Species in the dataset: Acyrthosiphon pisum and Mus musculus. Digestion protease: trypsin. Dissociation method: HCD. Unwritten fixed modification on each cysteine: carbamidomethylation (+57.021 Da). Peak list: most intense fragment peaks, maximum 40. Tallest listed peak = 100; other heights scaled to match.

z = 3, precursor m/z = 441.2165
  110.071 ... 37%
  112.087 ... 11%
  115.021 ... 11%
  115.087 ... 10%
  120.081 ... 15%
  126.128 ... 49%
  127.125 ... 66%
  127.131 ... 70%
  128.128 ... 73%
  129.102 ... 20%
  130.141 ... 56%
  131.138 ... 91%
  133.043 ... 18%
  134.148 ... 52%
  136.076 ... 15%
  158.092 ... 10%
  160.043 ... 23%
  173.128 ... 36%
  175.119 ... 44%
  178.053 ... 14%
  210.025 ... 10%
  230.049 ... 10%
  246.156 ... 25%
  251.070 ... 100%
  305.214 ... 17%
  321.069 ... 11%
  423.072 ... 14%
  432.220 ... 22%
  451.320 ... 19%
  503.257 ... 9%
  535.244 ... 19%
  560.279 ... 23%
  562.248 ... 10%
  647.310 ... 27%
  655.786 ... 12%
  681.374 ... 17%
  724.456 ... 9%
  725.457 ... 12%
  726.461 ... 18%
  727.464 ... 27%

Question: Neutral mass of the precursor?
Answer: 1320.628 Da, the result of (m/z minus 1.00728) times 3.

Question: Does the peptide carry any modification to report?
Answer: Nope.

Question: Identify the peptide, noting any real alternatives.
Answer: CCKILSGAGEAR (confidence 99%)

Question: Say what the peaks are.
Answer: y(1) = 175.119 | y(7) = 647.310 | y(2) = 246.156 | y(6) = 560.279 | y(4) = 432.220 | a(1) = 133.043 | b(2) = 321.069 | imm. R-NH3 = 112.087 | y(1)-NH3 = 158.092 | b(4) = 562.248 | y(5) = 503.257